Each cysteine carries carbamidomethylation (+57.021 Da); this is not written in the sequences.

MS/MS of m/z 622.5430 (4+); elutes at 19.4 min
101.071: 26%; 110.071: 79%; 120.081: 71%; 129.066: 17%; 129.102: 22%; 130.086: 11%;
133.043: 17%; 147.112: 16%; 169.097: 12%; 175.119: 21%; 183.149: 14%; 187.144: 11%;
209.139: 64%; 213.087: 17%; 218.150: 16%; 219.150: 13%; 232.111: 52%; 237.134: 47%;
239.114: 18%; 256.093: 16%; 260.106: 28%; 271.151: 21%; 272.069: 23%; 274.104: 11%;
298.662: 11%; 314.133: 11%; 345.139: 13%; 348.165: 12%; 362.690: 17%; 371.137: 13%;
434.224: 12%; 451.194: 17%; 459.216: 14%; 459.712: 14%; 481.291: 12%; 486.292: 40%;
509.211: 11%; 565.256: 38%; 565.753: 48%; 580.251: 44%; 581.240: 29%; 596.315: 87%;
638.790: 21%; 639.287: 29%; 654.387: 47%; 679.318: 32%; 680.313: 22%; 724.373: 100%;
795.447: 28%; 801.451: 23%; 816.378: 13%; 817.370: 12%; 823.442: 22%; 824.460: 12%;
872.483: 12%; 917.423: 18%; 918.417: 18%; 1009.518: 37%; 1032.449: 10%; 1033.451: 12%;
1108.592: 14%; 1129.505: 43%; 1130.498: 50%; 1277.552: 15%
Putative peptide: GGRPLDQVQ[+0.9840]CVFPDTHVACSSR [fair]; alternatively GGRPLDQVQCVFPDTHVACSSR at M+1 [speculative]
Either deamidation, or the instrument picked a heavier isotope.
Labelled peaks for the leading candidate:
* 101.071 = imm(Q)
* 110.071 = imm(H)
* 120.081 = imm(F)
* 133.043 = imm(C(cam))
* 175.119 = y1
* 209.139 = int. HV-CO
* 213.087 = int. PD
* 232.111 = int. CV-CO
* 237.134 = int. HV
* 239.114 = int. TH
* 260.106 = int. CV
* 271.151 = b3
* 298.662 = b6^2+
* 314.133 = int. PDT
* 362.690 = b7^2+
* 451.194 = int. PDTH
* 459.216 = y8^2+
* 481.291 = b5
* 509.211 = y4
* 565.256 = y10^2+
* 565.753 = y10^2+ 13C
* 580.251 = y5
* 596.315 = b6
* 638.790 = y11^2+
* 639.287 = y11^2+ 13C
* 679.318 = y6
* 724.373 = b7
* 795.447 = a8
* 816.378 = y7
* 823.442 = b8
* 917.423 = y8
* 1032.449 = y9
* 1033.451 = y9 13C
* 1129.505 = y10

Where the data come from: The sample was prepared from Mus musculus. The digestion used trypsin. Data were collected with HCD fragmentation on Q Exactive HF.